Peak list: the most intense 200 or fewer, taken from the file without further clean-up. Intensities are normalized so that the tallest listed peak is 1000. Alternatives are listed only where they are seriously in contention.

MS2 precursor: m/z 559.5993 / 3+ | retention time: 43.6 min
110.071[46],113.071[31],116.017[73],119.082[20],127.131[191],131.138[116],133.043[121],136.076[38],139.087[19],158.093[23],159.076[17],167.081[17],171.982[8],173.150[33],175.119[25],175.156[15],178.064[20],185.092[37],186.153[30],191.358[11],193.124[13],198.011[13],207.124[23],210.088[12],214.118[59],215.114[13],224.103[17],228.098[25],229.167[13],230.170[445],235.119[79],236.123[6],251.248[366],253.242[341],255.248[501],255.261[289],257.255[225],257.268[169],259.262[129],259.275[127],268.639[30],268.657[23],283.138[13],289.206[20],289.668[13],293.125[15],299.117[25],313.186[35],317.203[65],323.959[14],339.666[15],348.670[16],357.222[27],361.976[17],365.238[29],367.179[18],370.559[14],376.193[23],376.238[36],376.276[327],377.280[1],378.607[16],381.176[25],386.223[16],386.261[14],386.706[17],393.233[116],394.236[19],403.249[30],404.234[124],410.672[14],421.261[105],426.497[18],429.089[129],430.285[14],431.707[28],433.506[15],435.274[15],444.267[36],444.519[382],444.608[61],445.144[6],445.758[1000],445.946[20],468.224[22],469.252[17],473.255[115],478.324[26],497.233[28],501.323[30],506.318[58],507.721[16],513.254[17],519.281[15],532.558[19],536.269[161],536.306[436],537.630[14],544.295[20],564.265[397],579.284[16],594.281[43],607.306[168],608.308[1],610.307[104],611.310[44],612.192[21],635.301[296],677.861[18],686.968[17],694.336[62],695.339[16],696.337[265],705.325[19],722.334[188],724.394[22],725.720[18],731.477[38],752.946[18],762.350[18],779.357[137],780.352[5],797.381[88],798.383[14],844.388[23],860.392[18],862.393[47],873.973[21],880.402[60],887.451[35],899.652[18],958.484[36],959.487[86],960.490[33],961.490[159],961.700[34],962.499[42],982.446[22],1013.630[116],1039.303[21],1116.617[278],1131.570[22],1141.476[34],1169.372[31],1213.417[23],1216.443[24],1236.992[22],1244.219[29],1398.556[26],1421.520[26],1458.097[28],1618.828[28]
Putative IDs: {"(+229.16)-SSC(+57.02)ASGTTC(+57.02)C(+57.02)K(+229.16)": "99%"}
Mods: a TMT 6/10/11-plex tag on the N-terminus, carbamidomethylation on C3, carbamidomethylation on C9, carbamidomethylation on C10 and a TMT 6/10/11-plex tag on K11; Chemical formula: C59[13C]8H115N17[15N]2O24S3; Calculated mass: 1675.7734 Da; Explained intensity: 35%; Bond coverage: 10 of 10; Protein: Granulin b (A0A3Q2DTQ9); Location: 602-612; Taxon: Cyprinodon variegatus; Neutral mass: 1675.776 Da
Ions assigned:
m/z 230.170: tag ion
m/z 536.306: y2
m/z 564.265: b3
m/z 376.276: y1
m/z 635.301: b4
m/z 696.337: y3
m/z 127.131: tag reporter
m/z 722.334: b5
m/z 607.306: a4
m/z 536.269: a3
m/z 779.357: b6
m/z 404.234: b2
m/z 133.043: imm. C(cam)
m/z 131.138: tag reporter
m/z 797.381: y4
m/z 317.203: b1
m/z 694.336: a5
m/z 880.402: b7
m/z 862.393: b7-H2O
m/z 376.238: a2
m/z 1141.476: b9
m/z 268.657: y2++
m/z 289.206: a1
m/z 348.670: y3++
m/z 386.223: b2-H2O
m/z 695.339: a5 iso1
m/z 519.281: y2-NH3
m/z 798.383: y4 iso1
m/z 377.280: y1 iso1
m/z 608.308: a4 iso1

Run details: Species of origin: Cyprinodon variegatus. Sample conditions: run type: fraction series; material: liver; sex: male; TMT mix: 5 ethinyl estradiol 100 ng/L pools and 5 solvent control (DMSO) pools; time: 7 days exposure. Digestion was done with trypsin. Instrument = LTQ Orbitrap Elite.